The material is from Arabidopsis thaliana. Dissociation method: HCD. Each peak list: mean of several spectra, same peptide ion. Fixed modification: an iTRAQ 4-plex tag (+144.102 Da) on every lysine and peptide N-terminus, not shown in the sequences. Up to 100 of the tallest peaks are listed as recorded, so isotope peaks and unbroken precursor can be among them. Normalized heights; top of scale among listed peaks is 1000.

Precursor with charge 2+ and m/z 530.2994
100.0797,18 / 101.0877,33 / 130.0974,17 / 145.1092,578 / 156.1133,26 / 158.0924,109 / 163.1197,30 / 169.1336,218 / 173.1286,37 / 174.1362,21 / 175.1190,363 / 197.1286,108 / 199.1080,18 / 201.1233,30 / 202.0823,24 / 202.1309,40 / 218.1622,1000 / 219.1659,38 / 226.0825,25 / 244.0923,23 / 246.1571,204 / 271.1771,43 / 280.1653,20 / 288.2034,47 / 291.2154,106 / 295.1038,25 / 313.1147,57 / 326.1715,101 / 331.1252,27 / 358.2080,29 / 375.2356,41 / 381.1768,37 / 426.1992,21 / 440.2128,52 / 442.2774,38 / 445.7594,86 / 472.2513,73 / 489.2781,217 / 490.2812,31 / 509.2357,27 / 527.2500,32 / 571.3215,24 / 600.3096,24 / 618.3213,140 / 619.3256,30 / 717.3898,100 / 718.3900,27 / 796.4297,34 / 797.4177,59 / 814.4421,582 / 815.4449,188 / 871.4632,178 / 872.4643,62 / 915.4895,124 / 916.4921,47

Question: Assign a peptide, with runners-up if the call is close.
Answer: TPVENSLR [0.99]

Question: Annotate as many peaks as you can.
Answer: 175.1190 (y1); 288.2034 (y2); 375.2356 (y3); 489.2781 (y4); 618.3213 (y5); 717.3898 (y6); 814.4421 (y7); 246.1571 (b1); 442.2774 (b3); 571.3215 (b4); 158.0924 (y1-NH3); 271.1771 (y2-NH3); 358.2080 (y3-NH3); 472.2513 (y4-NH3); 600.3096 (y5-H2O); 796.4297 (y7-H2O); 797.4177 (y7-NH3); 218.1622 (a1); 169.1336 (internal PV-CO); 173.1286 (internal SL-CO); 197.1286 (internal PV); 201.1233 (internal SL); 202.0823 (internal NS); 226.0825 (internal EN-H2O); 244.0923 (internal EN); 313.1147 (internal ENS-H2O); 326.1715 (internal PVE); 331.1252 (internal ENS); 440.2128 (internal PVEN); 527.2500 (internal PVENS); 145.1092 (intact tag); 219.1659 (a1 M+1); 490.2812 (y4 M+1); 619.3256 (y5 M+1); 718.3900 (y6 M+1); 815.4449 (y7 M+1)

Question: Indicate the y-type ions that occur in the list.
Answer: y1, y2, y3, y4, y5, y6 and y7.

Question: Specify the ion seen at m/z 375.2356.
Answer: That's y3 at m/z 375.2356, in other words the last 3 residues (SLR), charge 1+.

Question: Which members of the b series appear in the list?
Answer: b1, b3 and b4.

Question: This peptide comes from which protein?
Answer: Heat shock 70 kDa protein 7, chloroplastic (HSP70-7, Q9LTX9), residues 389 to 396; number of other genes with the same peptide: 1.